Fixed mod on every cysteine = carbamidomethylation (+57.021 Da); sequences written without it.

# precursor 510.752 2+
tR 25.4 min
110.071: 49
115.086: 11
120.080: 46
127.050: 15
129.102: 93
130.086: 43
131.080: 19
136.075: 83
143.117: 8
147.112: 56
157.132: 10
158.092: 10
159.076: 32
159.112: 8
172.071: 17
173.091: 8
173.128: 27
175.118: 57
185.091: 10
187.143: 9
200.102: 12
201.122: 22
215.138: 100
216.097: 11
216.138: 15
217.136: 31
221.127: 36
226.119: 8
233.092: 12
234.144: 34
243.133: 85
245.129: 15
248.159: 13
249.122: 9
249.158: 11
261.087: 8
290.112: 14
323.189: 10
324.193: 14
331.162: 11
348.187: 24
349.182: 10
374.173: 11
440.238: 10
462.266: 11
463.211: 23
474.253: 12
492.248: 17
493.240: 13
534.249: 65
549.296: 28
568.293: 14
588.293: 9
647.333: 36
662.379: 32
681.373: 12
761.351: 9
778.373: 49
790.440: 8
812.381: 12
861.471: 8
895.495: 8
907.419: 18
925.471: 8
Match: LEMIADNSK (0.99)
Modifications: none | Formula: C42H73N11O16S | Bonds covered: 8 of 8 | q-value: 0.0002 | Order not shown by the fragments: none
Marked peaks:
110.071: 49 [unknown]
115.086: 11 [unknown]
120.080: 46 [unknown]
127.050: 15 [unknown]
129.102: 93 [y1-H2O]
130.086: 43 [y1-NH3]
131.080: 19 [unknown]
136.075: 83 [unknown]
143.117: 8 [unknown]
147.112: 56 [y1]
157.132: 10 [unknown]
158.092: 10 [unknown]
159.076: 32 [unknown]
159.112: 8 [unknown]
172.071: 17 [unknown]
173.091: 8 [unknown]
173.128: 27 [unknown]
175.118: 57 [unknown]
185.091: 10 [unknown]
187.143: 9 [unknown]
200.102: 12 [unknown]
201.122: 22 [unknown]
215.138: 100 [a2]
216.097: 11 [unknown]
216.138: 15 [unknown]
217.136: 31 [unknown]
221.127: 36 [unknown]
226.119: 8 [unknown]
233.092: 12 [unknown]
234.144: 34 [y2]
243.133: 85 [b2]
245.129: 15 [unknown]
248.159: 13 [unknown]
249.122: 9 [unknown]
249.158: 11 [unknown]
261.087: 8 [unknown]
290.112: 14 [unknown]
323.189: 10 [unknown]
324.193: 14 [unknown]
331.162: 11 [y3-NH3]
348.187: 24 [y3]
349.182: 10 [unknown]
374.173: 11 [b3]
440.238: 10 [unknown]
462.266: 11 [unknown]
463.211: 23 [y4]
474.253: 12 [unknown]
492.248: 17 [unknown]
493.240: 13 [unknown]
534.249: 65 [y5]
549.296: 28 [unknown]
568.293: 14 [unknown]
588.293: 9 [unknown]
647.333: 36 [y6]
662.379: 32 [unknown]
681.373: 12 [unknown]
761.351: 9 [y7-NH3]
778.373: 49 [y7]
790.440: 8 [unknown]
812.381: 12 [unknown]
861.471: 8 [unknown]
895.495: 8 [unknown]
907.419: 18 [y8]
925.471: 8 [unknown]

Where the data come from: The proteins underwent trypsin digestion. Fragmentation by HCD; spectra measured on Orbitrap Exploris 480.